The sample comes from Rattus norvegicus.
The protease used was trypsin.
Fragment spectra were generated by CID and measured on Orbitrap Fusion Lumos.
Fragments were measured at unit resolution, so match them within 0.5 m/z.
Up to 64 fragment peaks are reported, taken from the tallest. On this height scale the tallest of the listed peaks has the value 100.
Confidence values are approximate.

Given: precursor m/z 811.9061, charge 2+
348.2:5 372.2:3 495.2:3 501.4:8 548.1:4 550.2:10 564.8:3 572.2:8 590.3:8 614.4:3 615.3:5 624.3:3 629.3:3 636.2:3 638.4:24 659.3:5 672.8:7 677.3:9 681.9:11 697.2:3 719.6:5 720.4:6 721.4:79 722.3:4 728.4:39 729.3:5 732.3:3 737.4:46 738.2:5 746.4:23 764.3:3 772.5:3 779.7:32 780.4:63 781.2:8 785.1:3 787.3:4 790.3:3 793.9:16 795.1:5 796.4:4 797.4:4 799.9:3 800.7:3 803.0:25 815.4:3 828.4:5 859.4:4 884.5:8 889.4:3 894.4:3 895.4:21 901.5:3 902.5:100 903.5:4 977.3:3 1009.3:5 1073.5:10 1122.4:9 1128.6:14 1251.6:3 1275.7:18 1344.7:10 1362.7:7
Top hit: [TMT6plex]-AAEGGLSSPEFSEL
How sure: 99%
Mods: a TMT 6/10/11-plex tag on the N-terminus
Theoretical neutral mass: 1621.8038 Da
Share of listed intensity explained: 51%
Bonds covered: 10 of 13
Measured neutral mass: 1621.798 Da
Termini: one end was not made by the enzyme
Order not shown by the fragments: A1-A2, E13-L14
Fragment ions:
348.2 5 y3
372.2 3 b2
495.2 3 y4
501.4 8 b3
548.1 4 unassigned
550.2 10 unassigned
564.8 3 unassigned
572.2 8 unassigned
590.3 8 unassigned
614.4 3 unassigned
615.3 5 b5
624.3 3 y5
629.3 3 unassigned
636.2 3 unassigned
638.4 24 unassigned
659.3 5 unassigned
672.8 7 unassigned
677.3 9 unassigned
681.9 11 unassigned
697.2 3 unassigned
719.6 5 unassigned
720.4 6 unassigned
721.4 79 y6
722.3 4 y6 13C
728.4 39 b6
729.3 5 b6 13C
732.3 3 unassigned
737.4 46 unassigned
738.2 5 unassigned
746.4 23 unassigned
764.3 3 unassigned
772.5 3 unassigned
779.7 32 unassigned
780.4 63 unassigned
781.2 8 unassigned
785.1 3 unassigned
787.3 4 unassigned
790.3 3 y7-H2O
793.9 16 unassigned
795.1 5 unassigned
796.4 4 unassigned
797.4 4 b7-H2O
799.9 3 unassigned
800.7 3 unassigned
803.0 25 prec-H2O 2+
815.4 3 b7
828.4 5 unassigned
859.4 4 unassigned
884.5 8 b8-H2O
889.4 3 unassigned
894.4 3 unassigned
895.4 21 y8
901.5 3 unassigned
902.5 100 b8
903.5 4 b8 13C
977.3 3 unassigned
1009.3 5 unassigned
1073.5 10 unassigned
1122.4 9 y11
1128.6 14 b10
1251.6 3 y12
1275.7 18 b11
1344.7 10 b12-H2O
1362.7 7 b12